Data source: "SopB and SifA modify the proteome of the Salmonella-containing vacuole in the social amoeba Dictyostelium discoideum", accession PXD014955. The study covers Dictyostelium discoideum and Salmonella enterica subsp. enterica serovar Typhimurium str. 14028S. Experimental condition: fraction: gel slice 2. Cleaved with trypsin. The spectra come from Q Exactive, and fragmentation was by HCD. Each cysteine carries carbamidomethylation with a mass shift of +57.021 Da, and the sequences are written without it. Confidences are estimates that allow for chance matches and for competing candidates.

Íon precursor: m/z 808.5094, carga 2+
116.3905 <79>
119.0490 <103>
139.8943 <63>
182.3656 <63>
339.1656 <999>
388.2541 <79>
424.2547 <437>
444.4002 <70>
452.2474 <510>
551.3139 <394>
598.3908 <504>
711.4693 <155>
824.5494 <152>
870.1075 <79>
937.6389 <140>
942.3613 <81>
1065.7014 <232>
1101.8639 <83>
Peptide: (pyro)-QLNLVQILLPILQK, probability 99%
Chemical formula: C77H134N18O19
Theoretical neutral mass: 1615.0073 Da
Explained intensity: 85%
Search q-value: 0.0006
From protein: E3 ubiquitin-protein ligase listerin (rnf160, Q555H8)
Residues: 1187-1200
Assigned peaks:
116.3905 <79> = unassigned
119.0490 <103> = unassigned
139.8943 <63> = unassigned
182.3656 <63> = unassigned
339.1656 <999> = b3
388.2541 <79> = y3
424.2547 <437> = a4
444.4002 <70> = unassigned
452.2474 <510> = b4
551.3139 <394> = b5
598.3908 <504> = y5
711.4693 <155> = y6
824.5494 <152> = y7
870.1075 <79> = unassigned
937.6389 <140> = y8
942.3613 <81> = unassigned
1065.7014 <232> = y9
1101.8639 <83> = unassigned